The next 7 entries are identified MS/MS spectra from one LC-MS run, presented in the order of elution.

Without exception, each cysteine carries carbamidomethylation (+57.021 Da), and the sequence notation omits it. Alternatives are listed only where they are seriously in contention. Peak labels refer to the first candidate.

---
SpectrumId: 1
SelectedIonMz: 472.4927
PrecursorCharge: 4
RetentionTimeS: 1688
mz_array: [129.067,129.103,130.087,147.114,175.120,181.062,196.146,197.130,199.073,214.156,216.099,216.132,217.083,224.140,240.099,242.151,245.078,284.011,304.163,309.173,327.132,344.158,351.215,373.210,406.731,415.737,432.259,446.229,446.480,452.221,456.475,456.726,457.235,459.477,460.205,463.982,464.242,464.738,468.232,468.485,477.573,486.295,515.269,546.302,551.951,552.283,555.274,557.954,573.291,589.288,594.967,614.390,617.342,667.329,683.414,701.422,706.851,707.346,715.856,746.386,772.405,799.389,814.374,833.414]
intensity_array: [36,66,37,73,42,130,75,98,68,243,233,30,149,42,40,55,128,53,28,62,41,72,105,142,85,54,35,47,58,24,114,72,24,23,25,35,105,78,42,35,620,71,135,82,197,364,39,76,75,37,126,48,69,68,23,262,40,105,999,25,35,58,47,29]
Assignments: 175.120 y1, 199.073 b2-NH3, 214.156 internal-QI-CO, 216.099 b2, 217.083 internal-SE, 242.151 internal-QI, 304.163 y2, 309.173 y5++, 327.132 b3-NH3, 344.158 b3, 432.259 y3, 468.232 precursor-NH3++++, 468.485 precursor-NH3++++ iso1, 477.573 y12+++, 515.269 y13+++, 546.302 y4, 557.954 y14+++, 617.342 y5, 667.329 y11++, 706.851 y12-H2O++, 707.346 y12-NH3++, 715.856 y12++, 746.386 y6, 772.405 y13++, 833.414 y7
Proposed peptides: {"SQQIPNRETSEANKER": 0.99}

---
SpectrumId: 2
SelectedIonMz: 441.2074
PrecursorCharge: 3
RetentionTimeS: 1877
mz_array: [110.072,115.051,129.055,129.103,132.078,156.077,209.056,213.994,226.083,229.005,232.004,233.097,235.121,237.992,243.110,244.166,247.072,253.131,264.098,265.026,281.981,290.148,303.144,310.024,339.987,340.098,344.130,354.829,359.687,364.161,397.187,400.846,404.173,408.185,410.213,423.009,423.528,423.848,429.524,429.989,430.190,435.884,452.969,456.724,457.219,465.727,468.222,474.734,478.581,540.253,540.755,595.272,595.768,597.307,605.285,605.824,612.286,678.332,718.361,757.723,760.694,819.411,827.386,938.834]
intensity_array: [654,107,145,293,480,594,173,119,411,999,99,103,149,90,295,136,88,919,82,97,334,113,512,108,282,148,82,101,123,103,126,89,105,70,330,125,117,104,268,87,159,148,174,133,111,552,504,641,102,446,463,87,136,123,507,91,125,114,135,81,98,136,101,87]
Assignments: 110.072 immonium H, 156.077 y1, 226.083 b2-NH3, 235.121 y2-H2O, 243.110 b2, 253.131 y2, 303.144 y5++, 359.687 y6++, 364.161 y3-NH3, 410.213 y7++, 465.727 y8-H2O++, 468.222 y4, 474.734 y8++, 540.253 y9++, 540.755 y9++ iso1, 595.272 y10-H2O++, 595.768 y10-NH3++, 605.285 y5, 718.361 y6, 819.411 y7
Proposed peptides: {"NQMETLHSQPH": 0.99}

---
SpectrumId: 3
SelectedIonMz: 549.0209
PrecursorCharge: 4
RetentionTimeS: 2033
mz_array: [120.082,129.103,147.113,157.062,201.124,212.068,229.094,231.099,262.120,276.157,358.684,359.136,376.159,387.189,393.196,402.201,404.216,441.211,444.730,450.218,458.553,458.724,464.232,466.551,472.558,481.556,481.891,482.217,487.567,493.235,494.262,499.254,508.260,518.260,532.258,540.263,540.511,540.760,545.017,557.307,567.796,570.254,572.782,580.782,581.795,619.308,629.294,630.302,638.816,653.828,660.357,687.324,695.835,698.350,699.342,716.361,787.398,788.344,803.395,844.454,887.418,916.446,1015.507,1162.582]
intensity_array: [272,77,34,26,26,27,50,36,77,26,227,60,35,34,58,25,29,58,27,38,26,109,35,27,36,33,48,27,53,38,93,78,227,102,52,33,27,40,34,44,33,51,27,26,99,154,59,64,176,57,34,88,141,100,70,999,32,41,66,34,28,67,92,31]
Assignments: 120.082 immonium F, 129.103 y1-H2O, 147.113 y1, 229.094 internal-NN, 231.099 internal-TE, 262.120 internal-FN, 276.157 y2, 358.684 y6++, 387.189 y3-NH3, 393.196 y7-H2O++, 402.201 y7++, 404.216 y3, 441.211 internal-PTNQ, 458.724 b8++, 464.232 b12+++, 493.235 b13+++, 499.254 b9-H2O++, 508.260 b9++, 518.260 y4, 557.307 b5, 570.254 internal-PTNQE, 581.795 b10++, 619.308 y5, 630.302 b11-NH3++, 638.816 b11++, 687.324 b12-NH3++, 695.835 b12++, 698.350 y6-H2O, 716.361 y6, 787.398 b7, 803.395 y7, 916.446 b8, 1015.507 b9, 1162.582 b10
Proposed peptides: {"KNKADTEEVFNNSPTNQEK": 0.99}

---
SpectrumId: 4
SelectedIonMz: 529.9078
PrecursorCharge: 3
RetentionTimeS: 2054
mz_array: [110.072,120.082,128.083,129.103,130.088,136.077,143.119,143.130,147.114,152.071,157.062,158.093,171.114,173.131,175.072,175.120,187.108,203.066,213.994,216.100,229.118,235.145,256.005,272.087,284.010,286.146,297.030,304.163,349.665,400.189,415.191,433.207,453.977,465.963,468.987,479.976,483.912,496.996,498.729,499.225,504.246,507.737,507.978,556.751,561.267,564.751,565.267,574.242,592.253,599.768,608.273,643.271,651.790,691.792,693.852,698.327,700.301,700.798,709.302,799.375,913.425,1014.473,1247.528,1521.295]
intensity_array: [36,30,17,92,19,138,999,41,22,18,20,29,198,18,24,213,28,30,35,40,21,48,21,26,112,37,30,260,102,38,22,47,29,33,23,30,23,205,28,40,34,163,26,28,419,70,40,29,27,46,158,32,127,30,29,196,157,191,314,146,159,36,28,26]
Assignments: 110.072 immonium H, 143.119 a2, 157.062 internal-SS-H2O, 158.093 y1-NH3, 171.114 b2, 175.072 internal-SS, 175.120 y1, 203.066 internal-DS, 216.100 internal-NT, 229.118 internal-ID, 286.146 b3, 304.163 y2, 349.665 y6++, 400.189 y7++, 415.191 y3-H2O, 433.207 y3, 498.729 y9-H2O++, 499.225 y9-NH3++, 504.246 y4, 507.737 y9++, 561.267 y5, 564.751 y10++, 574.242 b6, 599.768 y11-NH3++, 608.273 y11++, 643.271 y12-NH3++, 651.790 y12++, 698.327 y6, 700.301 y13-H2O++, 700.798 y13-NH3++, 709.302 y13++, 799.375 y7, 913.425 y8, 1014.473 y9
Proposed peptides: {"GIDSSNTNTHGAEER": 0.99}

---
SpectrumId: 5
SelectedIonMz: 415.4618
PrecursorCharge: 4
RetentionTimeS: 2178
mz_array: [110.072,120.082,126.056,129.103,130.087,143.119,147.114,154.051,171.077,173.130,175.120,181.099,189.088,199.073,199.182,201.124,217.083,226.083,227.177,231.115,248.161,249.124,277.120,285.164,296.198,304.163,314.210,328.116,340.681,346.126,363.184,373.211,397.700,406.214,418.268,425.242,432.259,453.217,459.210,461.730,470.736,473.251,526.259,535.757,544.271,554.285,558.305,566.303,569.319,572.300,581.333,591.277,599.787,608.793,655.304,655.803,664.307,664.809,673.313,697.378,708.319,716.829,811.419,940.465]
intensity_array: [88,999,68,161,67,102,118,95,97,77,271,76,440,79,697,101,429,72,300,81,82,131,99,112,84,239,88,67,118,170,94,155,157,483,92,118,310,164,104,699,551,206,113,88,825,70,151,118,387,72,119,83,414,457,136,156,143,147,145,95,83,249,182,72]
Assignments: 110.072 immonium H, 120.082 immonium F, 173.130 internal-LS-CO, 175.120 y1, 189.088 internal-SE-CO, 199.073 internal-SE-H2O, 199.182 a2, 201.124 internal-LS, 217.083 internal-SE, 227.177 b2, 249.124 internal-EF-CO, 277.120 internal-EF, 285.164 y4++, 296.198 b3-H2O, 304.163 y2, 314.210 b3, 328.116 internal-SEE-H2O, 340.681 y5-NH3++, 346.126 internal-SEE, 363.184 y8+++, 397.700 y6-NH3++, 406.214 y6++, 425.242 b4-H2O, 432.259 y3, 459.210 internal-LSEE, 461.730 y7-H2O++, 470.736 y7++, 535.757 y8-NH3++, 544.271 y8++, 554.285 b5-H2O, 569.319 y4, 572.300 b5, 599.787 y9-H2O++, 608.793 y9++, 664.307 y10-H2O++, 664.809 y10-H2O++ iso1, 673.313 y10++, 697.378 y5, 708.319 y11-NH3++, 716.829 y11++, 811.419 y6, 940.465 y7
Proposed peptides: {"LLSEEFENQHKER": 0.99}

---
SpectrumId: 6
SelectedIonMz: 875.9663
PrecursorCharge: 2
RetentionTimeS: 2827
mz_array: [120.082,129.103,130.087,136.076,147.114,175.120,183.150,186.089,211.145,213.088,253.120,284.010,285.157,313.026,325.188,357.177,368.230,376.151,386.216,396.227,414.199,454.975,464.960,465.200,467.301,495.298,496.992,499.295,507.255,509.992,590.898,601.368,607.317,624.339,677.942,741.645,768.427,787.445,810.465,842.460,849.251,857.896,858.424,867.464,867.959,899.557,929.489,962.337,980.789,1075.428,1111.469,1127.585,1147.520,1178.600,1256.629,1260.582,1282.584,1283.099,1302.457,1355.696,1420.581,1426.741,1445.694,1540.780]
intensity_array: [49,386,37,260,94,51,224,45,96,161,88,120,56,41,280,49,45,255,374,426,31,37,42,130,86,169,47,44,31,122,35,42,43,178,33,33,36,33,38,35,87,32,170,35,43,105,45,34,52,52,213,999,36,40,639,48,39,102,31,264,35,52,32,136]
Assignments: 175.120 y1, 183.150 a2, 186.089 internal-NA, 211.145 b2, 285.157 internal-NAV, 325.188 b3, 368.230 a4, 386.216 y3, 396.227 b4, 414.199 internal-NAVE, 467.301 a5, 495.298 b5, 507.255 y9-NH3++, 607.317 b6-NH3, 624.339 b6, 842.460 y7, 929.489 y8, 1127.585 y10, 1256.629 y11, 1355.696 y12, 1426.741 y13, 1540.780 y14
Proposed peptides: {"PINAVEPTSSQQIPNR": 0.99}

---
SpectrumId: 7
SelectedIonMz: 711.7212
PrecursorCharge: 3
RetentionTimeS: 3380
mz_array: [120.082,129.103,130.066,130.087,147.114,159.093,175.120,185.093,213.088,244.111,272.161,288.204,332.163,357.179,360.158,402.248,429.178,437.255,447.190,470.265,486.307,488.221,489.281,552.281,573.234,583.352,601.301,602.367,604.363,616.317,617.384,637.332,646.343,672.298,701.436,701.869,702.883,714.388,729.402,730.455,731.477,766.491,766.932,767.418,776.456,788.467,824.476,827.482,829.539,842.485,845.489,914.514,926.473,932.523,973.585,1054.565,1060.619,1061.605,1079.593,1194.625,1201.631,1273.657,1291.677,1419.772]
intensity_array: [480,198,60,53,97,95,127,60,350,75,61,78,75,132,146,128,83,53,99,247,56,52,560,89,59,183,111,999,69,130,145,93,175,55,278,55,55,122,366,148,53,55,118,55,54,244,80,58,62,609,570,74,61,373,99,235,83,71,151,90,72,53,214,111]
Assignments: 120.082 immonium F, 175.120 y1, 185.093 internal-PD-CO, 213.088 internal-PD, 272.161 internal-SAI, 288.204 y2, 357.179 internal-PTSA, 360.158 internal-PDF, 402.248 y3, 447.190 internal-PDFS, 470.265 internal-PTSAI, 489.281 y4, 583.352 internal-PTSAIL, 602.367 y5, 616.317 b6, 637.332 y12-H2O++, 646.343 y12++, 701.436 y6, 702.883 y13++, 729.402 b7, 788.467 y7, 824.476 b8-H2O, 827.482 y8-H2O, 842.485 b8, 845.489 y8, 914.514 y9-H2O, 932.523 y9, 1054.565 b10, 1079.593 y10, 1194.625 y11, 1201.631 b11, 1273.657 y12-H2O, 1291.677 y12
Proposed peptides: {"KMPTSAILPDFSGSVISNIR": 0.99}

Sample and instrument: Source species: Homo sapiens. MS/MS fragmentation: HCD.